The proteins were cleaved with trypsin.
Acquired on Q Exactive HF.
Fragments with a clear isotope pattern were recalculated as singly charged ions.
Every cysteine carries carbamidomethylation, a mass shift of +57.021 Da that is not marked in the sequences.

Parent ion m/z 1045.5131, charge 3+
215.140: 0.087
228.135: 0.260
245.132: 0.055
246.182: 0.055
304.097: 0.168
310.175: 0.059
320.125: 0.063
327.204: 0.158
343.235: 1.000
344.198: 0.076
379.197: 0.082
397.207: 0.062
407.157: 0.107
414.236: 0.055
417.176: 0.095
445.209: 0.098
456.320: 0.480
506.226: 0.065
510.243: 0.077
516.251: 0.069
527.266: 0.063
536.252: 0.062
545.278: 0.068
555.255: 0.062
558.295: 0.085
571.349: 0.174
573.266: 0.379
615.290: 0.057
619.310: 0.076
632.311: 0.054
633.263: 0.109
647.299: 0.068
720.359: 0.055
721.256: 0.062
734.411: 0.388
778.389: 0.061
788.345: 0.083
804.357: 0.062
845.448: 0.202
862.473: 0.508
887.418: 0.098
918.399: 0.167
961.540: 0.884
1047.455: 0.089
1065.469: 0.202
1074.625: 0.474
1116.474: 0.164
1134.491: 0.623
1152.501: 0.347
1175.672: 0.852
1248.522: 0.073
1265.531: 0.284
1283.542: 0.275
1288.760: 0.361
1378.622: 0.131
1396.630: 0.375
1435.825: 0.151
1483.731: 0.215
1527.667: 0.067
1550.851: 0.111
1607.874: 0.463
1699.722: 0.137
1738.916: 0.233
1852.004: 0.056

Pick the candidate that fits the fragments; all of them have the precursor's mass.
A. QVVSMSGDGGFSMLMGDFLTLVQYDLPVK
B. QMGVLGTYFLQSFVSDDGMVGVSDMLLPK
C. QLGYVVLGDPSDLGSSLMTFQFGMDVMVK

Answer A: QVVSMSGDGGFSMLMGDFLTLVQYDLPVK.

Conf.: near certain
Annotation: internal LT at 215.140, b2 at 228.135, internal ML at 245.132, y2 at 246.182, internal MGD at 304.097, b3-NH3 at 310.175, internal GDF at 320.125, b3 at 327.204, y3 at 343.235, b4-NH3 at 397.207, internal QYD at 407.157, b4 at 414.236, y4 at 456.320, internal VQYD at 506.226, b5-H2O at 527.266, b5 at 545.278, y5 at 571.349, b6 at 632.311, y6 at 734.411, b8 at 804.357, y7-NH3 at 845.448, y7 at 862.473, b10 at 918.399, y8 at 961.540, b11-H2O at 1047.455, b11 at 1065.469, y9 at 1074.625, b12-H2O at 1134.491, b12 at 1152.501, y10 at 1175.672, b13-H2O at 1265.531, b13 at 1283.542, y11 at 1288.760, b14-H2O at 1378.622, b14 at 1396.630, y12 at 1435.825, b15 at 1527.667, y13 at 1550.851, y14 at 1607.874, b17 at 1699.722, y15 at 1738.916, y16 at 1852.004